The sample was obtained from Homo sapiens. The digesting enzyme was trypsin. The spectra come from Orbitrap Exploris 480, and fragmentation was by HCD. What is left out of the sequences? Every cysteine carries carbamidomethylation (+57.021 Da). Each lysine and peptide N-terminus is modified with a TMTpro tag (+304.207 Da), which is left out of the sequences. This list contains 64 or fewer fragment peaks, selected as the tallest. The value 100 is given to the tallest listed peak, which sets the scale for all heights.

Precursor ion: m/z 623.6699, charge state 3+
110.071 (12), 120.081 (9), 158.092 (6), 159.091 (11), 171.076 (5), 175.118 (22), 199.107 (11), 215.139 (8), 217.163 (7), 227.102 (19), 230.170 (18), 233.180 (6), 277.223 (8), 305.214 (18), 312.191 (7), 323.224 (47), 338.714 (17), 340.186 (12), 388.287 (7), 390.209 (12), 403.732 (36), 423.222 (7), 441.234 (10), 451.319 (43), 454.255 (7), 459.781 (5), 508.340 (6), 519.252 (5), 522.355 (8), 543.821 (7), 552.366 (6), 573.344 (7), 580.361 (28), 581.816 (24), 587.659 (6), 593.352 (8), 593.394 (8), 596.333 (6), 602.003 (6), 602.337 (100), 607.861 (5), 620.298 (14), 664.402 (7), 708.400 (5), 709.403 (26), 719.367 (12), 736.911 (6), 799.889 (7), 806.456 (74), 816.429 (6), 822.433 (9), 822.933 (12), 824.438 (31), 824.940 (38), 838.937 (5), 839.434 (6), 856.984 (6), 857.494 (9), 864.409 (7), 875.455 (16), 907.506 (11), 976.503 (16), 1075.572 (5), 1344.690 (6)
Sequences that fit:
* RM[Oxidation]WVTGVVTQ[Deamidated]GASR, more likely than not, 80%
* RMW[Oxidation]VTGVVTQ[Deamidated]GASR, less likely, 20%
What each peak is, assuming the first:
158.092: y1-NH3
159.091: imm. W
175.118: y1
305.214: whole tag
390.209: y4
519.252: y5
602.337: p-CH4SO^3
620.298: y6
719.367: y7
838.937: b13-H2O^2
839.434: b13-NH3^2
875.455: y9
976.503: y10
1075.572: y11
1344.690: y13-CH4SO